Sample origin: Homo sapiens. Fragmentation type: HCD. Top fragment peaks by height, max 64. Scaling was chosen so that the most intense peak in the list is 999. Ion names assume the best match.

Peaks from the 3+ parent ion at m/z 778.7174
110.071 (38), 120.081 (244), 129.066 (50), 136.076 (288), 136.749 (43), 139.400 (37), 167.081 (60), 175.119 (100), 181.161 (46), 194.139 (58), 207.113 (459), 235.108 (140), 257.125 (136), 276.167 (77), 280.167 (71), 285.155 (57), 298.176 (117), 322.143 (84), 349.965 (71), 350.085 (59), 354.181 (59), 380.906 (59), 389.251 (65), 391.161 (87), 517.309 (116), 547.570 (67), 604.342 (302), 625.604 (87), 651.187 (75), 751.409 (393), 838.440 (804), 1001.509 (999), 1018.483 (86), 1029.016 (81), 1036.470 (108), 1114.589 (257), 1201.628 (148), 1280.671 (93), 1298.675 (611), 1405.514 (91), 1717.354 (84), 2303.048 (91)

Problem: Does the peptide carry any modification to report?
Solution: No modification to report.

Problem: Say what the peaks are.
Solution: 120.081 [F immonium], 136.076 [Y immonium], 175.119 [y1], 207.113 [a2], 235.108 [b2], 257.125 [int. QQ], 276.167 [y2], 280.167 [int. PSI-H2O], 285.155 [int. QGV], 298.176 [int. PSI], 322.143 [b3], 389.251 [y3], 391.161 [b4-H2O], 517.309 [y4], 604.342 [y5], 751.409 [y6], 838.440 [y7], 1001.509 [y8], 1036.470 [b10], 1114.589 [y9], 1201.628 [y10], 1280.671 [y11-H2O], 1298.675 [y11]

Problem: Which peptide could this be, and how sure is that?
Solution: SFSSSQGVQQPSIYSFSQITR 99%

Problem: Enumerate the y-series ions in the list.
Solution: y1, y2, y3, y4, y5, y6, y7, y8, y9, y10 and y11.

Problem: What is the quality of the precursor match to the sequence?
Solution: The error is +0.7 ppm, given a calculated m/z of 778.7169.

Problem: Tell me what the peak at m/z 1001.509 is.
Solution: The annotation at m/z 1001.509 is y8, which stands for the last 8 residues (YSFSQITR), charge 1+.

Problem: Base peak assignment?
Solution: m/z 1001.509 is due to y8, that is, the last 8 residues (YSFSQITR), charge 1+.